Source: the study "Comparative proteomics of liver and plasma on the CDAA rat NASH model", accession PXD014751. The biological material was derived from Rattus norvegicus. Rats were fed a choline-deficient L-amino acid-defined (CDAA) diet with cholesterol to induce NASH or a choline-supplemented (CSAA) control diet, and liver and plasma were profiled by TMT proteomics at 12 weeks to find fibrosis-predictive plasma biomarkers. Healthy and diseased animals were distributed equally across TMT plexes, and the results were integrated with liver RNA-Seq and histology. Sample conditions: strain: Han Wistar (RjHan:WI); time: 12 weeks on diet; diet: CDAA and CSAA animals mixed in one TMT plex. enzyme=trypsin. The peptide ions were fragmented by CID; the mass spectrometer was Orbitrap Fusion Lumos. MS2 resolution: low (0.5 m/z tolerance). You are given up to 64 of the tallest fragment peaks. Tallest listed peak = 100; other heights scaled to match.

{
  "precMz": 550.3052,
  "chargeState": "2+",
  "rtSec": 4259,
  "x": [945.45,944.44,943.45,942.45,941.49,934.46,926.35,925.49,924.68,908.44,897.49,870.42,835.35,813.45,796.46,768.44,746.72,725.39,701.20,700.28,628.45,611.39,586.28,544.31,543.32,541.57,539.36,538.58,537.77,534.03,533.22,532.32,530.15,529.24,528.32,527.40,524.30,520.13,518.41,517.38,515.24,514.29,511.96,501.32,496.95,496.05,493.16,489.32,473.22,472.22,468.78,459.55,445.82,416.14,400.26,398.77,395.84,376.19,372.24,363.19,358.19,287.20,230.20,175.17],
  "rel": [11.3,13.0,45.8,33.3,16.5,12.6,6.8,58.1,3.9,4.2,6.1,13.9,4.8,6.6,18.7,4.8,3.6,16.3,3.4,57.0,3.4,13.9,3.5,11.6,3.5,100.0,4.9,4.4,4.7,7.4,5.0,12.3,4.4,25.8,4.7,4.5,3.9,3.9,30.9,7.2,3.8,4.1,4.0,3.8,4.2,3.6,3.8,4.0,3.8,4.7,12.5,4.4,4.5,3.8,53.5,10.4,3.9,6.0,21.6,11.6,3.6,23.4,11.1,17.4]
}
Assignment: [+229.1629]-GLPNNAER
Confidence: very strong, 99%
Alternatives: none close
Monoisotopic mass: 1098.5985 Da
Cleavages seen: 6 of 7
Protein: Cytoplasmic dynein 1 heavy chain 1 (Dync1h1, P38650)
Protein positions: 4320-4327
Organism: Rattus norvegicus
Measured neutral mass: 1098.596 Da
Order taken from the database: P3-N4
Fragment assignments:
m/z 541.57: parent-18^2
m/z 925.49: b7
m/z 700.28: y6
m/z 400.26: b2
m/z 287.20: b1
m/z 372.24: a2
m/z 796.46: b6
m/z 175.17: y1
m/z 725.39: b5
m/z 611.39: b4
m/z 926.35: b7 iso1
m/z 813.45: y7
m/z 897.49: a7
m/z 768.44: a6
m/z 472.22: y4-17
m/z 908.44: b7-17
m/z 489.32: y4
m/z 358.19: y3-17
m/z 586.28: y5-17
m/z 701.20: y6 iso1